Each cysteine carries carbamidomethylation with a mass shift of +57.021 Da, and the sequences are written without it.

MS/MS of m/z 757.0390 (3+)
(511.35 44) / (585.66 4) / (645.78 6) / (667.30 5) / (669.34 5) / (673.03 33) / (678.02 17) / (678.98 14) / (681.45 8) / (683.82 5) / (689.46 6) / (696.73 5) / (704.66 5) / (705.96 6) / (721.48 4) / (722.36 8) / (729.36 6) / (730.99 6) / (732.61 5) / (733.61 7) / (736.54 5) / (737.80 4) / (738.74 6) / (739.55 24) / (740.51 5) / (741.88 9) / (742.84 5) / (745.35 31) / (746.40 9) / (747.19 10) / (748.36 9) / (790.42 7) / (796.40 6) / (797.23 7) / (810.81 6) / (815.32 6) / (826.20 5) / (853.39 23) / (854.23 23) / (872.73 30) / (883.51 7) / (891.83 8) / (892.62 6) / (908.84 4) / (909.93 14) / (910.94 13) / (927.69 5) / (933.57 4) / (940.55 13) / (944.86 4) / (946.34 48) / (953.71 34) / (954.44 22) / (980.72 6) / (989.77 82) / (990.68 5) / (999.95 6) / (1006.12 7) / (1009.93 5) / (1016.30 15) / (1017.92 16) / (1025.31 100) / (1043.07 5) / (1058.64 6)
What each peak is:
- y(14)++, 872.73
- y(15)++ +F, 946.34
- y(16)++ +S, 989.77
- y(17)++ +A, 1025.31
Candidate: GYASFDYEFIENK[Label:13C(6)15N(2)]ESNLVK[Label:13C(6)15N(2)]
Match confidence: 35%
Also possible: none found

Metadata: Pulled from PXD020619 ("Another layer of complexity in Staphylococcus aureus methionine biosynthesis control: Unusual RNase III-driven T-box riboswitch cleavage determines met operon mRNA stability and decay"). organism=Staphylococcus aureus subsp. aureus str. Newman. Protease: trypsin. Peptides were fragmented with CID. MS2 resolution: low (0.5 m/z tolerance).